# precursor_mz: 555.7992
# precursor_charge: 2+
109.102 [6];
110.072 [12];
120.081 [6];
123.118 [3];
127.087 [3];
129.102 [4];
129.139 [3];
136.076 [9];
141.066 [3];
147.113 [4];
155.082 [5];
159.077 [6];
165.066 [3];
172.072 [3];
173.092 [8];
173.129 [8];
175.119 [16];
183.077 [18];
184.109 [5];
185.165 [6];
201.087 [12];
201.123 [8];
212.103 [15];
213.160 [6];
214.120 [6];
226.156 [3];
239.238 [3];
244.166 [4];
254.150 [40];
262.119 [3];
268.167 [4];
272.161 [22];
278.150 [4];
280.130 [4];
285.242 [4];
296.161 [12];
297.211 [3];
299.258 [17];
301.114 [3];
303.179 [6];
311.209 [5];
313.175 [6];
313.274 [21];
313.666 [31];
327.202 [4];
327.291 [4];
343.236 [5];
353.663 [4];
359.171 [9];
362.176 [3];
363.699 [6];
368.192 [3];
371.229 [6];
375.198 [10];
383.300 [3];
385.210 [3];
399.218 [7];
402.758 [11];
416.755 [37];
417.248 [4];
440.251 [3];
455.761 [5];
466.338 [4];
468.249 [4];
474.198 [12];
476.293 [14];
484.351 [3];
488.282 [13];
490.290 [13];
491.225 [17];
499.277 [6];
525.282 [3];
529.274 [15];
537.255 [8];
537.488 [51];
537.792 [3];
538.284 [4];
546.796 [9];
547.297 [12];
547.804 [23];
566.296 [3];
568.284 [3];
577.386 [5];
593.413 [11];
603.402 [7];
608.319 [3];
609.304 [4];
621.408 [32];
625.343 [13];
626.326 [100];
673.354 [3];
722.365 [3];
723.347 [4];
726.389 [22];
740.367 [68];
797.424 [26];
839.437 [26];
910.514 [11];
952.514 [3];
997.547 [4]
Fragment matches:
626.326: y6
740.367: y7
254.150: b3-18
313.666: y6^2
839.437: y8
272.161: b3
175.119: y1
529.274: y5
547.297: precursor-18^2+i
546.796: precursor-18^2
371.229: b4
303.179: y3
159.077: b2
343.236: a4
723.347: y7-17
468.249: b5-17
244.166: a3
327.202: internal IVN
609.304: y6-17
608.319: y6-18
362.176: y7-17^2
141.066: b2-18
722.365: y7-18
952.514: y9
What it could be:
#1 ASIVNPPEGAR | secure, 99%
Molecular formula: C47H79N15O16 | Theoretical neutral mass: 1109.5829 Da | Matched intensity: 37% | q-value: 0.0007 | Species: Burkholderia thailandensis | Order not fixed by the main ion series: A1-S2, P7-E8, G9-A10

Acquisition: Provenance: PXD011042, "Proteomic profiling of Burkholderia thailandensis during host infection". The study covers Homo sapiens and Burkholderia thailandensis. Sample details: extract: total lysate (input); fraction: gel band 9. Digestion enzyme: trypsin. Acquisition was done on Q Exactive.